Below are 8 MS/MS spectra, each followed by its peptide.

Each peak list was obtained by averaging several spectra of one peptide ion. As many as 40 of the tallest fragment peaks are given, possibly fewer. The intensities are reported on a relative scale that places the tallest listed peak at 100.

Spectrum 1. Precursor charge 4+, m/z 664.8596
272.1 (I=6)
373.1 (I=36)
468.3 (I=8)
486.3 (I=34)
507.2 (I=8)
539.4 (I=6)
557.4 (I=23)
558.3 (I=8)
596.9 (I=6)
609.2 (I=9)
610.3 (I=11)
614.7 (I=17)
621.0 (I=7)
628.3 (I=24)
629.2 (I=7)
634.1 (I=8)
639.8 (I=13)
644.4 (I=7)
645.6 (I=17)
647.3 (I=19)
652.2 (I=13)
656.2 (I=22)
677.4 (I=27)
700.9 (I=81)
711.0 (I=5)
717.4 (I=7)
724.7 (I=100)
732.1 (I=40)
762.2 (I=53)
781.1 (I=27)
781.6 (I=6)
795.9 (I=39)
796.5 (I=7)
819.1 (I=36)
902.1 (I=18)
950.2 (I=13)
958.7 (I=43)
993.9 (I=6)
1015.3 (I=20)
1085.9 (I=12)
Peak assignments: 272.1 is y2; 373.1 is y3; 486.3 is y4; 557.4 is y5; 628.3 is y6; 645.6 is y17^3+; 609.2 is b5; 902.1 is b15^2+; 958.7 is b16^2+; 1015.3 is b17^2+; 1085.9 is b19^2+; 468.3 is y4-H2O; 539.4 is y5-H2O; 610.3 is y6-H2O; 639.8 is y12-H2O^2+ or y17-H2O^3+; 558.3 is y5 isotope; 629.2 is y6 isotope
Best hit: ALNFYLEQHPM(ox)LLTDLLAALTPR
ID confidence: probable, 90%

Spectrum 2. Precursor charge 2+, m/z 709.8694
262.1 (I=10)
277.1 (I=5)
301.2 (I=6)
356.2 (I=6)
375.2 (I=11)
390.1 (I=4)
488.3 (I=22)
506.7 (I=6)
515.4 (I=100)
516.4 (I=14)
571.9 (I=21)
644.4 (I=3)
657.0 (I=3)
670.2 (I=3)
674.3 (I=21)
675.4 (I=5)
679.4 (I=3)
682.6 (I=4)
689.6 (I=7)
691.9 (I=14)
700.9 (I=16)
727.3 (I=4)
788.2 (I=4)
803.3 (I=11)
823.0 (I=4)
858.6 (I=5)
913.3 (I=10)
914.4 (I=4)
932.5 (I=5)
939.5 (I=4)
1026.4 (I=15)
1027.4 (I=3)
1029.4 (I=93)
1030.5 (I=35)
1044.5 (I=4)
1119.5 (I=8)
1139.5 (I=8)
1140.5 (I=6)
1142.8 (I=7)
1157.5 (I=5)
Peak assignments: 262.1 is y2; 375.2 is y3; 488.3 is y4; 674.3 is y5; 803.3 is y6; 932.5 is y7; 1029.4 is y8; 515.4 is y8^2+; 571.9 is y9^2+; 277.1 is b2; 390.1 is b3; 1044.5 is b8; 1157.5 is b9; 727.3 is b6-H2O; 913.3 is b7-H2O; 1026.4 is b8-H2O; 1139.5 is b9-H2O; 700.9 is parent-H2O^2+; 675.4 is y5 isotope; 1027.4 is b8-H2O isotope; 1030.5 is y8 isotope; 1140.5 is b9-H2O isotope
Best hit: EFLPEEWLLSR
ID confidence: confident, 99%

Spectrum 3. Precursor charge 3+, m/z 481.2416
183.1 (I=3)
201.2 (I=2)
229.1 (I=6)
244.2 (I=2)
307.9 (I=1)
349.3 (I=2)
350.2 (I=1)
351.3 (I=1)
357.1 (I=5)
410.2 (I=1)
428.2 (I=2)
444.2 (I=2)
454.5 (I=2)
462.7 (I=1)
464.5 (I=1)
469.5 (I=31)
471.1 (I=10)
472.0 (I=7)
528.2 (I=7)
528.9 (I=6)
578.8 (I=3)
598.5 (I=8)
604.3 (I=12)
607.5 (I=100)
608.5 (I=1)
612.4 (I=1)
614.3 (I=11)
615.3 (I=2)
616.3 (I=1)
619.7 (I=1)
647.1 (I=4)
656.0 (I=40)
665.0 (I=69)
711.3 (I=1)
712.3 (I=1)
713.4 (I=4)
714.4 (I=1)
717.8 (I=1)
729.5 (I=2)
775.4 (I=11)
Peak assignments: 614.3 is y5; 713.4 is y6; 357.1 is y6^2+; 471.1 is y8^2+; 528.2 is y9^2+; 578.8 is y10^2+; 607.5 is y11^2+; 665.0 is y12^2+; 229.1 is b2; 598.5 is y11-H2O^2+; 656.0 is y12-H2O^2+; 201.2 is a2; 615.3 is y5 isotope; 714.4 is y6 isotope
Best hit: IDGTDNIVGLC(cam)HK
ID confidence: confident, 99%

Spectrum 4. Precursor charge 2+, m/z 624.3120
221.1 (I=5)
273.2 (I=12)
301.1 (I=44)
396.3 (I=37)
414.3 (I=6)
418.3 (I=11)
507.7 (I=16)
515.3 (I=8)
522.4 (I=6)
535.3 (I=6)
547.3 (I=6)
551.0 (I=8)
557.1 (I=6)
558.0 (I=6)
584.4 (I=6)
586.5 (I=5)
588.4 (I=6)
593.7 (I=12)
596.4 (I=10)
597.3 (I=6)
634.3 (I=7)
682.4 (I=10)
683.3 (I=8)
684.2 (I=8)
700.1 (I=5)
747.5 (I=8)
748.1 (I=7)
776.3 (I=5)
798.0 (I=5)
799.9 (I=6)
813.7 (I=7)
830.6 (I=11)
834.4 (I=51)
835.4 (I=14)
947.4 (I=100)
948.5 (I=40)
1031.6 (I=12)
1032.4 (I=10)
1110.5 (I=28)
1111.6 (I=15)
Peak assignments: 418.3 is y3; 547.3 is y4; 634.3 is y5; 747.5 is y6; 834.4 is y7; 947.4 is y8; 1110.5 is y9; 301.1 is b2; 414.3 is b3; 830.6 is b7; 396.3 is b3-H2O; 596.4 is b5-H2O; 273.2 is a2; 835.4 is y7 isotope; 948.5 is y8 isotope; 1111.6 is y9 isotope
Best hit: HYLSLSEGWR
ID confidence: confident, 99%

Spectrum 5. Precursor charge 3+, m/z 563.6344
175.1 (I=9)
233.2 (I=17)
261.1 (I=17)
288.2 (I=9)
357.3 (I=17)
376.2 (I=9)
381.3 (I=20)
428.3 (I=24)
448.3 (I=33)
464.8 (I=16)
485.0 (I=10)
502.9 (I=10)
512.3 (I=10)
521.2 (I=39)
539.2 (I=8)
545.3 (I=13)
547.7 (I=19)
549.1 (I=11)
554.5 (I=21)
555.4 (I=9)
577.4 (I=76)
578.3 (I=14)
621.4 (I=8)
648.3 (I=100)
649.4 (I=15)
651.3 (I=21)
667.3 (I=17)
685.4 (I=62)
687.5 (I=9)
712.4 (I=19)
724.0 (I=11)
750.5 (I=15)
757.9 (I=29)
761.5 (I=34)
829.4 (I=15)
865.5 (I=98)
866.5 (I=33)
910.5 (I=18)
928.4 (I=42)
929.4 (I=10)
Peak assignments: 175.1 is y1; 288.2 is y2; 448.3 is y3; 577.4 is y4; 648.3 is y5; 761.5 is y6; 381.3 is y6^2+; 502.9 is y9^2+; 724.0 is y13^2+; 685.4 is b6; 829.4 is b8; 928.4 is b9; 464.8 is b9^2+; 521.2 is b10^2+; 621.4 is b12^2+; 757.9 is b14^2+; 667.3 is b6-H2O; 910.5 is b9-H2O; 512.3 is b10-H2O^2+; 578.3 is y4 isotope; 649.4 is y5 isotope; 929.4 is b9 isotope
Best hit: IETIDISGVLAEC(cam)IR
ID confidence: confident, 99%

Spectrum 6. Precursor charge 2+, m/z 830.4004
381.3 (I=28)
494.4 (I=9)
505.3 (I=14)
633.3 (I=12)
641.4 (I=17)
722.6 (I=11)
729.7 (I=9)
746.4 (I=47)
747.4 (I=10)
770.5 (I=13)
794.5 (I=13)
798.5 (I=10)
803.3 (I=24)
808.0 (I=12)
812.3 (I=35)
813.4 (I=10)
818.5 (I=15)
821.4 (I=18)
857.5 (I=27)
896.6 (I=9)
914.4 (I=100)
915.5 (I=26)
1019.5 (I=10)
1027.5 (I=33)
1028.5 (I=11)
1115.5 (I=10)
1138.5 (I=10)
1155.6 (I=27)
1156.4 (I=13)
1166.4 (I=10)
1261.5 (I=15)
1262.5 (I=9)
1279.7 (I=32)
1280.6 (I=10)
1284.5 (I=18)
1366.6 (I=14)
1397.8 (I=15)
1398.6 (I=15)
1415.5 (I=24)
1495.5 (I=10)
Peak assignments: 381.3 is y3; 494.4 is y4; 641.4 is y5; 770.5 is y6; 857.5 is y7; 914.4 is y8; 1027.5 is y9; 1155.6 is y10; 1397.8 is y12; 505.3 is b4; 633.3 is b5; 746.4 is b6; 803.3 is b7; 1019.5 is b9; 1166.4 is b10; 1279.7 is b11; 1366.6 is b12; 821.4 is parent-H2O^2+; 747.4 is b6 isotope; 915.5 is y8 isotope; 1028.5 is y9 isotope; 1156.4 is y10 isotope; 1280.6 is b11 isotope
Best hit: DM(ox)LEQLGSEFLSFK
ID confidence: confident, 99%

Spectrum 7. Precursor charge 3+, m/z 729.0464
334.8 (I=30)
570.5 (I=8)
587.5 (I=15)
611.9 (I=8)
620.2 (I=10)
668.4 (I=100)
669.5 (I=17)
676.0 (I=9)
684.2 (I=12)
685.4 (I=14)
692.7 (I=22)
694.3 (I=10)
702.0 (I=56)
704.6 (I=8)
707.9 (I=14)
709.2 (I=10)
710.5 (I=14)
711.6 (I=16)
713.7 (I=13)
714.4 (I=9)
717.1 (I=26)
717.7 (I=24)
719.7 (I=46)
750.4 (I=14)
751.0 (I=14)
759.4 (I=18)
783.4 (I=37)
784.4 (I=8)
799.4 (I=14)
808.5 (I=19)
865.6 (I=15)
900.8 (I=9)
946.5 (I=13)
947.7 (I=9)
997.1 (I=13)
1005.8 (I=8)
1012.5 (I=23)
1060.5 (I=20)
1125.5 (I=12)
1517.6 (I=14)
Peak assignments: 668.4 is y6; 334.8 is y6^2+; 783.4 is y7; 946.5 is y8; 1060.5 is y9; 587.5 is y10^2+; 694.3 is y12^2+; 808.5 is y14^2+; 865.6 is y15^2+; 900.8 is y16^2+; 570.5 is b6; 799.4 is b8; 1012.5 is b10; 1125.5 is b11; 620.2 is b12^2+; 702.0 is b13^2+; 1517.6 is b14; 759.4 is b14^2+; 1005.8 is b19^2+; 750.4 is b14-H2O^2+; 997.1 is b19-H2O^2+; 669.5 is y6 isotope; 784.4 is y7 isotope
Best hit: GIDVANTQNVINYDPPLSVR
ID confidence: probable, 90%

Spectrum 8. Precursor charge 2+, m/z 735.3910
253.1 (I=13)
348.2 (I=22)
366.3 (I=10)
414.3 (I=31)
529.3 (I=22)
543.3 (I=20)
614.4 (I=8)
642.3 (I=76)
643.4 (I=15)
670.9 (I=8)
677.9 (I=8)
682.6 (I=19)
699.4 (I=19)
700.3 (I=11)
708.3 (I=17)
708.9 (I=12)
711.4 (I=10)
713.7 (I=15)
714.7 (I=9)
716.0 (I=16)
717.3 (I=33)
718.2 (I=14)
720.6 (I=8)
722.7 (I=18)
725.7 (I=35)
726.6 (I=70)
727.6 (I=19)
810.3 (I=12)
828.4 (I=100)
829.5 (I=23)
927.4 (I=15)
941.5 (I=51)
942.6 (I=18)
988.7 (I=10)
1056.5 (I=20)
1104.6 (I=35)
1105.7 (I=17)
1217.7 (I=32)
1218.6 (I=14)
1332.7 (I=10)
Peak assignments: 414.3 is y4; 543.3 is y5; 828.4 is y8; 941.5 is y9; 1104.6 is y10; 1217.7 is y11; 1332.7 is y12; 253.1 is b2; 366.3 is b3; 529.3 is b4; 927.4 is b8; 1056.5 is b9; 348.2 is b3-H2O; 711.4 is b6-H2O; 810.3 is b7-H2O; 614.4 is a5; 642.3 is y6 or b5; 726.6 is parent-H2O^2+; 829.5 is y8 isotope; 942.6 is y9 isotope; 1105.7 is y10 isotope; 1218.6 is y11 isotope
Best hit: HDLYISVVEPAAR
ID confidence: confident, 99%

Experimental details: The material is from Schizosaccharomyces pombe. Fragmentation type: CID. Expect fragment mass errors of up to 0.5 m/z.